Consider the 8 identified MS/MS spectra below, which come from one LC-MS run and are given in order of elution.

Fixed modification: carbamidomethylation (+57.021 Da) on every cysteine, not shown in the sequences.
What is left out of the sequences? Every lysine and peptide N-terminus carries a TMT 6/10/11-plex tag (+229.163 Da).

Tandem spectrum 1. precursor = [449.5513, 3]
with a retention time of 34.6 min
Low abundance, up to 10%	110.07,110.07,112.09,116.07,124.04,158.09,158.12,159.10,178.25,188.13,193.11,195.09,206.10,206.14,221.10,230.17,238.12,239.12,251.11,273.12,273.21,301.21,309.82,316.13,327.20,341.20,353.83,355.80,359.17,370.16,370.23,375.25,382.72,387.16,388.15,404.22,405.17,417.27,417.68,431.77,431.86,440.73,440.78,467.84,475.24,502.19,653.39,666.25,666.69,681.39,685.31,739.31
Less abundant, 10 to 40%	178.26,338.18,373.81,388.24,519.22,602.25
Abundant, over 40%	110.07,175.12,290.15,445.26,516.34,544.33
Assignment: ASGVHM(+15.99)NN(+0.98)DR (99%)
Cleavages seen: 9 of 9
Protein: ABC transporter related (Dhaf_2830, B8FXD5)
Location: 251-260
Stretches of unproven order: none
Ions assigned:
m/z 110.07: immonium H
m/z 544.33: b4
m/z 290.15: y2
m/z 445.26: b3
m/z 516.34: a4
m/z 175.12: y1
m/z 602.25: y5-CH4SO
m/z 519.22: y4
m/z 388.24: b2
m/z 405.17: y3
m/z 341.20: b5++
m/z 301.21: b1
m/z 417.27: a3
m/z 502.19: y4-NH3
m/z 666.25: y5
m/z 273.12: y2-NH3
m/z 158.09: y1-NH3
m/z 230.17: cleaved tag
m/z 739.31: y6-CH4SO
m/z 273.21: a1
m/z 388.15: y3-NH3
m/z 387.16: y3-H2O
m/z 112.09: immonium R-NH3
m/z 653.39: a5
m/z 681.39: b5
m/z 370.23: b2-H2O

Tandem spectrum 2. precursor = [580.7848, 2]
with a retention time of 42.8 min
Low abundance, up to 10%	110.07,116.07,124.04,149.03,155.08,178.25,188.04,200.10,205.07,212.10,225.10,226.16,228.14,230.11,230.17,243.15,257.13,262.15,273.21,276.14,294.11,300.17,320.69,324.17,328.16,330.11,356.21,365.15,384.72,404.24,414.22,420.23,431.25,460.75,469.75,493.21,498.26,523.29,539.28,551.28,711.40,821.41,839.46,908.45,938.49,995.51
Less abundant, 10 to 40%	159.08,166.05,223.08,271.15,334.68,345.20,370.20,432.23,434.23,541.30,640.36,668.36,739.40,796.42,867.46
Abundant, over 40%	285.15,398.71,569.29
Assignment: DSHVAGAAGM(+15.99) (99%)
Cleavages seen: 9 of 9
Protein: 33 kDa chaperonin (hslO, B8FS68)
Location: 170-179
Stretches of unproven order: none
Ions assigned:
m/z 569.29: b3
m/z 398.71: b6++
m/z 223.08: y2
m/z 166.05: y1
m/z 159.08: y2-CH4SO
m/z 541.30: a3
m/z 668.36: b4
m/z 432.23: b2
m/z 370.20: b5++
m/z 796.42: b6
m/z 434.23: b7++
m/z 739.40: b5
m/z 867.46: b7
m/z 345.20: b1
m/z 640.36: a4
m/z 294.11: y3
m/z 839.46: a7
m/z 404.24: a2
m/z 551.28: b3-H2O
m/z 110.07: immonium H
m/z 200.10: int AGA
m/z 230.11: y3-CH4SO
m/z 938.49: b8
m/z 469.75: b8++
m/z 230.17: cleaved tag
m/z 228.14: int VAG
m/z 257.13: int GAAG
m/z 995.51: b9
m/z 414.22: b2-H2O
m/z 225.10: int SH
m/z 493.21: y6
m/z 324.17: int SHV
m/z 498.26: b9++
m/z 205.07: y2-H2O
m/z 460.75: b8-H2O++
m/z 365.15: y4
m/z 711.40: a5

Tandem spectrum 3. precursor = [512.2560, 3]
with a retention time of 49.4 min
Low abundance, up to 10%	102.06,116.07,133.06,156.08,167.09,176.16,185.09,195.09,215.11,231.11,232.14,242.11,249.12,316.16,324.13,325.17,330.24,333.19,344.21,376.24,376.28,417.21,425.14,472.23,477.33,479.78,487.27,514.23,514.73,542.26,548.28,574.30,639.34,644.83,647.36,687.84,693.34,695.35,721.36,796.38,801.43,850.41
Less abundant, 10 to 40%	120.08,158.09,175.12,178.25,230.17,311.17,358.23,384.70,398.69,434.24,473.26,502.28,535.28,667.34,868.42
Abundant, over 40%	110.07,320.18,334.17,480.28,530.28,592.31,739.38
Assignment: QN(+0.98)GHEFGTTTGR (98%)
Cleavages seen: 11 of 11
Protein: Adenylosuccinate synthetase (purA, B8G0I5)
Location: 291-302
Stretches of unproven order: none
Ions assigned:
m/z 530.28: b3
m/z 110.07: immonium H
m/z 739.38: y7
m/z 334.17: b4++
m/z 592.31: y6
m/z 473.26: b2
m/z 398.69: b5++
m/z 868.42: y8
m/z 175.12: y1
m/z 358.23: b1
m/z 230.17: cleaved tag
m/z 667.34: b4
m/z 120.08: immonium F
m/z 434.24: y4
m/z 158.09: y1-NH3
m/z 502.28: a3
m/z 535.28: y5
m/z 330.24: a1
m/z 850.41: y8-H2O
m/z 102.06: immonium E
m/z 639.34: a4
m/z 333.19: y3
m/z 215.11: y2-NH3
m/z 316.16: y3-NH3
m/z 324.13: int GHE
m/z 195.09: int GH
m/z 796.38: b5
m/z 721.36: y7-H2O
m/z 167.09: int GH-CO
m/z 417.21: y4-NH3
m/z 325.17: b4-H2O++
m/z 472.23: b6++
m/z 574.30: y6-H2O
m/z 232.14: y2
m/z 542.26: b8-H2O++

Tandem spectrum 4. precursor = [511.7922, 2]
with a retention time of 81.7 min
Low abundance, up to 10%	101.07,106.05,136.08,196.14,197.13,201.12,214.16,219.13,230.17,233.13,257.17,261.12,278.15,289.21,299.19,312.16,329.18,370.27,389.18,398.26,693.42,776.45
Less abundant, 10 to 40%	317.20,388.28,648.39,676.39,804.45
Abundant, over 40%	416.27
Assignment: SVPYQLS (98%)
Cleavages seen: 5 of 6
Protein: Putative cell wall binding repeat 2-containing protein (Dhaf_4483, B8FWI6)
Location: 689-695
Stretches of unproven order: P3-Y4
Ions assigned:
m/z 416.27: b2
m/z 676.39: b4
m/z 317.20: b1
m/z 648.39: a4
m/z 388.28: a2
m/z 804.45: b5
m/z 101.07: immonium Q
m/z 776.45: a5
m/z 230.17: cleaved tag
m/z 219.13: y2
m/z 398.26: b2-H2O
m/z 233.13: int PY-CO
m/z 389.18: int PYQ
m/z 261.12: int PY
m/z 289.21: a1
m/z 197.13: int VP
m/z 136.08: immonium Y
m/z 201.12: y2-H2O
m/z 106.05: y1
m/z 329.18: y3-H2O

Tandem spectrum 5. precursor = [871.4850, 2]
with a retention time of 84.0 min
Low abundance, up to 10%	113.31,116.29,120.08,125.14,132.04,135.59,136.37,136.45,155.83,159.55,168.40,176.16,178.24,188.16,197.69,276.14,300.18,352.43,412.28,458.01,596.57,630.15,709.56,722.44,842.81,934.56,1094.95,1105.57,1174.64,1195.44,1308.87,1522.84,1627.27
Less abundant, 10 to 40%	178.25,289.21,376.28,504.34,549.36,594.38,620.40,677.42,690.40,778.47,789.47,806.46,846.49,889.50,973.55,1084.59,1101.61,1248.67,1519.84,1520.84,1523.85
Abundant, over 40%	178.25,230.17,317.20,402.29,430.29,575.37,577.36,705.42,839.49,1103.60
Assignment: SIFQTM(+15.99)VDAQK (99%)
Cleavages seen: 10 of 10
Protein: ABC transporter substrate-binding protein (Dhaf_1947, B8FR72)
Location: 85-95
Stretches of unproven order: none
Ions assigned:
m/z 230.17: cleaved tag
m/z 575.37: y3
m/z 317.20: b1
m/z 839.49: precursor-CH4SO++
m/z 430.29: b2
m/z 1103.60: b8-CH4SO
m/z 402.29: a2
m/z 577.36: b3
m/z 705.42: b4
m/z 973.55: y7-CH4SO
m/z 376.28: y1
m/z 889.50: b6-CH4SO
m/z 549.36: a3
m/z 806.46: b5
m/z 690.40: y4
m/z 504.34: y2
m/z 289.21: a1
m/z 677.42: a4
m/z 789.47: y5
m/z 778.47: a5
m/z 1101.61: y8-CH4SO
m/z 412.28: b2-H2O
m/z 1174.64: b9-CH4SO
m/z 120.08: immonium F

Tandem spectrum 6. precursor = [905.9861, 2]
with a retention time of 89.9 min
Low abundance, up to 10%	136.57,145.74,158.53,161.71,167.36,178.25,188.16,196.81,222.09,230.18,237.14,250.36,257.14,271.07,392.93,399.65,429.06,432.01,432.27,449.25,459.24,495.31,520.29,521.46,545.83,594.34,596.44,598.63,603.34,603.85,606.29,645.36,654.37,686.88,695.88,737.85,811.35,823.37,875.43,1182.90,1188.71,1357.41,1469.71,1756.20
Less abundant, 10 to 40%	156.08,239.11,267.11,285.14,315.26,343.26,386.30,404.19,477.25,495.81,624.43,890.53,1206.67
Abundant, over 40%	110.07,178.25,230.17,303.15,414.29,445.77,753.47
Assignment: LAPLEHVTDTTTHF (99%)
Cleavages seen: 10 of 13
Protein: Transcriptional regulator, AsnC family (Dhaf_2404, B8FTJ8)
Location: 126-139
Stretches of unproven order: P3-L4, H13-F14
Ions assigned:
m/z 110.07: immonium H
m/z 753.47: b5
m/z 414.29: b2
m/z 230.17: cleaved tag
m/z 303.15: y2
m/z 343.26: b1
m/z 890.53: b6
m/z 315.26: a1
m/z 239.11: int TH
m/z 624.43: b4
m/z 477.25: int PLEH
m/z 404.19: y3
m/z 285.14: y2-H2O
m/z 267.11: int EH
m/z 386.30: a2
m/z 603.85: b9++ M+1
m/z 545.83: b8++
m/z 603.34: b9++
m/z 495.31: b7++
m/z 596.44: a4
m/z 594.34: b9-H2O++
m/z 606.29: y5
m/z 237.14: int HV

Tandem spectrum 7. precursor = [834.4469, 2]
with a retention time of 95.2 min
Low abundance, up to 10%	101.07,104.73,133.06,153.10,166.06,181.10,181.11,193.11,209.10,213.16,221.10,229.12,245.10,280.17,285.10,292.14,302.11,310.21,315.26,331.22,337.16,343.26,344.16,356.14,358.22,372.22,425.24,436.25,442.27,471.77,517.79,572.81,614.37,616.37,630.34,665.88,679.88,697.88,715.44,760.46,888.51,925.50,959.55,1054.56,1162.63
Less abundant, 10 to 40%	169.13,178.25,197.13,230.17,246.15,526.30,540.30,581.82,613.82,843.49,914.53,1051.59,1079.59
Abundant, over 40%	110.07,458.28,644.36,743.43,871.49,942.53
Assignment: IDWVQAHM(+15.99)PVLN (99%)
Cleavages seen: 10 of 11
Protein: Adenosylhomocysteinase (ahcY, B8G010)
Location: 30-41
Stretches of unproven order: P9-V10
Ions assigned:
m/z 942.53: b6
m/z 871.49: b5
m/z 110.07: immonium H
m/z 743.43: b4
m/z 458.28: b2
m/z 644.36: b3
m/z 540.30: b7++
m/z 169.13: int PV-CO
m/z 197.13: int PV
m/z 1079.59: b7
m/z 230.17: cleaved tag
m/z 1051.59: a7
m/z 246.15: y2
m/z 613.82: b8++
m/z 843.49: a5
m/z 914.53: a6
m/z 715.44: a4
m/z 181.11: int AH-CO
m/z 343.26: b1
m/z 315.26: a1
m/z 616.37: a3
m/z 442.27: y4
m/z 344.16: int M(+15.99)PV
m/z 310.21: int PVL
m/z 133.06: y1
m/z 1162.63: b8-CH4SO
m/z 245.10: int M(+15.99)P
m/z 285.10: int HM(+15.99)
m/z 209.10: int AH
m/z 101.07: immonium Q
m/z 356.14: int AHM(+15.99)
m/z 425.24: y4-NH3
m/z 229.12: y2-NH3
m/z 337.16: int QAH
m/z 213.16: int VL
m/z 302.11: int DW
m/z 925.50: b6-NH3

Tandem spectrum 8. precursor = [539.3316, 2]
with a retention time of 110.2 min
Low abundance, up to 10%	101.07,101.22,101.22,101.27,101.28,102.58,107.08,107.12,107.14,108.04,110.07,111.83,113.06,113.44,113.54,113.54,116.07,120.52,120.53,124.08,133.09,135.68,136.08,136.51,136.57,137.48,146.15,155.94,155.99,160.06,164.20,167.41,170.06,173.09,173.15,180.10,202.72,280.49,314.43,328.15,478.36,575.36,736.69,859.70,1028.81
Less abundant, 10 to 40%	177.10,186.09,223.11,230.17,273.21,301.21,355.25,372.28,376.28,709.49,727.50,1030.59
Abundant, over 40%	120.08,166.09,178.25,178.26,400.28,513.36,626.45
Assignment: AVILTAGGF (99%)
Cleavages seen: 7 of 8
Protein: Succinate dehydrogenase (Dhaf_0773, B8FWV1)
Location: 272-280
Stretches of unproven order: A6-G7
Ions assigned:
m/z 513.36: b3
m/z 400.28: b2
m/z 120.08: immonium F
m/z 166.09: y1
m/z 626.45: b4
m/z 230.17: cleaved tag
m/z 709.49: b5-H2O
m/z 301.21: b1
m/z 727.50: b5
m/z 223.11: y2
m/z 372.28: a2
m/z 273.21: a1
m/z 186.09: int AGG
m/z 173.09: int TA

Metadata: The origin of the sample is Desulfitobacterium hafniense DCB-2. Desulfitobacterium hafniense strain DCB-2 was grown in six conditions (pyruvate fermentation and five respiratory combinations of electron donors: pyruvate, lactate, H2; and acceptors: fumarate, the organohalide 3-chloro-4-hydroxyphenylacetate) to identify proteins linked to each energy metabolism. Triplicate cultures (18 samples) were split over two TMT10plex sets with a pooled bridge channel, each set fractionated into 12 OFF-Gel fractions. Sample details: strain: DCB-2; material: cells; extract: OFF-Gel peptide fraction; fraction: 04. Protein cleavage by trypsin. The measurements used Orbitrap Fusion Lumos as the mass spectrometer and HCD for fragmentation.